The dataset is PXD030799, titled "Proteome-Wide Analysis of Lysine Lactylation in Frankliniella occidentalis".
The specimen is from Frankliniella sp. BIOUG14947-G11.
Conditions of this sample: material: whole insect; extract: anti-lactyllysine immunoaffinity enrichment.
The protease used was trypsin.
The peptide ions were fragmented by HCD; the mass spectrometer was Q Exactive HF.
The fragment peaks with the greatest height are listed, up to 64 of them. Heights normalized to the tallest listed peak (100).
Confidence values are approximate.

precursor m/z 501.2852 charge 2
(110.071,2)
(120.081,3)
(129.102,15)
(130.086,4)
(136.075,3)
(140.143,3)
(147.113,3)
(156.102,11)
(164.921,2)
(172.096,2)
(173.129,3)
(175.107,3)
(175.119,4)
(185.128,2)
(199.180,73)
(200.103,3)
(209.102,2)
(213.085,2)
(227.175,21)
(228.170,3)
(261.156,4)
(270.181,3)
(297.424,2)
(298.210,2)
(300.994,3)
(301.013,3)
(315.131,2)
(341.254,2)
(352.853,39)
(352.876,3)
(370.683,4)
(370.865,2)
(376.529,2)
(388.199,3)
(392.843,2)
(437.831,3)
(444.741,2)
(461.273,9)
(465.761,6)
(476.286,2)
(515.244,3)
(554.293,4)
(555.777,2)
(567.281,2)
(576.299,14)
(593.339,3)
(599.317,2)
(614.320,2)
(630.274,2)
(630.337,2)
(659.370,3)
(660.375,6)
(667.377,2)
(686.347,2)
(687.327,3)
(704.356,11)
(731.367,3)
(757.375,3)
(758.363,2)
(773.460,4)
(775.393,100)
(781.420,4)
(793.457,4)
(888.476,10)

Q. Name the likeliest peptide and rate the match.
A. LIAQDK[+72.0211]NK
Probability correct: 90%
Alternatives: none

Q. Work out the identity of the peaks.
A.
y6 775.39
a2 199.18
b2 227.18
y1-H2O 129.10
y4 576.30
y5 704.36
y7 888.48
y3 461.27
y2 261.16
y1-NH3 130.09
y6-H2O 757.38
y5-NH3 687.33
AQ internal 200.10
AQDK[+72.0211] internal 515.24
y1 147.11
y6++ 388.20
y6-NH3 758.36
y7++ 444.74
b3 298.21
IA internal 185.13
y5-H2O 686.35
AQD internal 315.13

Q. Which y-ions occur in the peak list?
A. y1, y2, y3, y4, y5, y6 and y7.

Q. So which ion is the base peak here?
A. Peak at m/z 775.393, assigned y6: the last 6 residues (AQDKNK), charge 1+.